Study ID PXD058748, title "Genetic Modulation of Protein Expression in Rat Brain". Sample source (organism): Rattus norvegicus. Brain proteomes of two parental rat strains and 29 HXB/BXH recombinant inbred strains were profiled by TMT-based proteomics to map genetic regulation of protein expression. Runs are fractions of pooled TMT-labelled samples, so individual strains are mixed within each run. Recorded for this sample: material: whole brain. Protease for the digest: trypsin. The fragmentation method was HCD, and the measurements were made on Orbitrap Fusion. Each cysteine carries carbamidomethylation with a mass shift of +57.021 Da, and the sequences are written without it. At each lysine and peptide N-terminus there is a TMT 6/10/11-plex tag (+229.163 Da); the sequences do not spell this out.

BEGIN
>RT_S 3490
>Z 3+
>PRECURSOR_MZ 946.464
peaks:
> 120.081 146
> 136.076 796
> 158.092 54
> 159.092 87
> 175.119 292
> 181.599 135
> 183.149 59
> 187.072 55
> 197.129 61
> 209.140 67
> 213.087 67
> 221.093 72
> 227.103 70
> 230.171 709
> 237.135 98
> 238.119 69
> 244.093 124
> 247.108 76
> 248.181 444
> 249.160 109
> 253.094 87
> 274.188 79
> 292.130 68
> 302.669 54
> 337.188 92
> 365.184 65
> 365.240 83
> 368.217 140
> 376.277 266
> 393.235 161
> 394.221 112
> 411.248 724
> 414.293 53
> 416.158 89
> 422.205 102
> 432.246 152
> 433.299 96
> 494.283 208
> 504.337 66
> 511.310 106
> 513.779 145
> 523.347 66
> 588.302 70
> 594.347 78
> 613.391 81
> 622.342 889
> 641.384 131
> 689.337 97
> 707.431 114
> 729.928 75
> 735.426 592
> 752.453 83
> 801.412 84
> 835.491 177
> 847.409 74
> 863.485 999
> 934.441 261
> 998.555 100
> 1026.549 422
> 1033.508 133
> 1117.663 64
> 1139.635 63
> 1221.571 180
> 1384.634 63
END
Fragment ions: y1 +R at 175.12; y2 +V at 274.19; y3 +H at 411.25; y5 +YD at 689.34; y7 +SA at 847.41; y8 +S at 934.44; y9 +V at 1033.51; y11 +GM at 1221.57; y12 +Y at 1384.63; b1 +Y at 393.24; b2 +T at 494.28; b3 +Q at 622.34; b4 +L at 735.43; b5 +Q at 863.49; b6 +Y at 1026.55; b7 +I at 1139.64; y1-NH3 at 158.09; y3-NH3 at 394.22; a1 at 365.24; a3 at 594.35; a4 at 707.43; a5 at 835.49; a6 at 998.56; internal-GE at 187.07; internal-HV-CO at 209.14; internal-YG at 221.09; internal-HV at 237.14; internal-GEG at 244.09; internal-DH at 253.09; internal-QY at 292.13; internal-YDH at 416.16; immonium Y at 136.08; cleaved tag at 230.17
Call: YTQLQYIGEGAYGMVSSAYDHVR (99%)
Formula: C124[13C]4H190N31[15N]O39S | Monoisotopic mass: 2836.3693 Da | Bonds covered: 16 of 22 | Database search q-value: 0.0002 | From protein: Mitogen-activated protein kinase 3 (Mapk3, P21708) | Residues whose order the peaks leave open: G8-A11, G13-M14, S17-A18, Y19-D20